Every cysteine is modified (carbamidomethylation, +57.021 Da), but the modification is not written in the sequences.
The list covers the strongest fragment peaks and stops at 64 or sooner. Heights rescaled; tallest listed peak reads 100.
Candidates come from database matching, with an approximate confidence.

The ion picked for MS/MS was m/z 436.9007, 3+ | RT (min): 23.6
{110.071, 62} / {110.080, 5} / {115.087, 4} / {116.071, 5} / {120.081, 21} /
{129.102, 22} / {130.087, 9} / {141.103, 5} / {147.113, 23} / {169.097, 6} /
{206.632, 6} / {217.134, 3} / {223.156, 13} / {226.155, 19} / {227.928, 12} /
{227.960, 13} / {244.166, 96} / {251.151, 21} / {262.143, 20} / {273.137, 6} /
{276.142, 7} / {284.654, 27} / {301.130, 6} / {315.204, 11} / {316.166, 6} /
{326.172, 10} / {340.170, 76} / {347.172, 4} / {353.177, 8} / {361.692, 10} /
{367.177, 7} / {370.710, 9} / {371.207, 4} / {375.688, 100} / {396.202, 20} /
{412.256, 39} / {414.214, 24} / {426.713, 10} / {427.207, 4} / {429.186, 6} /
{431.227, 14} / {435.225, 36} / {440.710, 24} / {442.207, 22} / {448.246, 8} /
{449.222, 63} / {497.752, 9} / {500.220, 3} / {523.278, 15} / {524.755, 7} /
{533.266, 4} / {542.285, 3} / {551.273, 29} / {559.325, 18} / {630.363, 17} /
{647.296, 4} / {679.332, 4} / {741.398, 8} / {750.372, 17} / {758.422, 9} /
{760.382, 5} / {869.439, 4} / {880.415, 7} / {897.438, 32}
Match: HLYHQAFPAPK
ID confidence: high
Also possible: n/a
Modifications: none | Elemental formula: C63H89N17O14 | Calculated monoisotopic mass: 1307.6775 Da | Precursor mass error: +2.1 ppm | Matched intensity: 81% | Bond coverage: 9 of 10 | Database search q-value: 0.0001 | Measured neutral mass: 1307.680 Da
Peak assignments: imm(H) = 110.071, imm(F) = 120.081, y1-H2O = 129.102, y1-NH3 = 130.087, internal PA-CO = 141.103, y1 = 147.113, internal PA = 169.097, y4^2 = 206.632, a2 = 223.156, y2-H2O = 226.155, y2 = 244.166, b2 = 251.151, internal YH-CO = 273.137, b4^2 = 276.142, internal YH = 301.130, y3 = 315.204, internal AFP = 316.166, b5^2 = 340.170, internal QAF = 347.172, b6-NH3^2 = 367.177, b6^2 = 375.688, b3-H2O = 396.202, y4 = 412.256, b3 = 414.214, internal YHQ = 429.186, parent-NH3^3 = 431.227, b7-NH3^2 = 440.710, y8^2 = 448.246, b7^2 = 449.222, b8^2 = 497.752, a4 = 523.278, b9-NH3^2 = 524.755, b9^2 = 533.266, b4 = 551.273, y5 = 559.325, y6 = 630.363, b5 = 679.332, y7-NH3 = 741.398, b6 = 750.372, y7 = 758.422, a7 = 869.439, b7-NH3 = 880.415, b7 = 897.438

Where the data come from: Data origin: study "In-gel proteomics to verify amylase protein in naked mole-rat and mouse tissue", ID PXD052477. Species listed for the study: Mus musculus and Heterocephalus glaber. Sample details: extract: in-gel tryptic digest. Digestion protease: trypsin. Acquisition details: instrument Orbitrap Exploris 480, fragmentation HCD.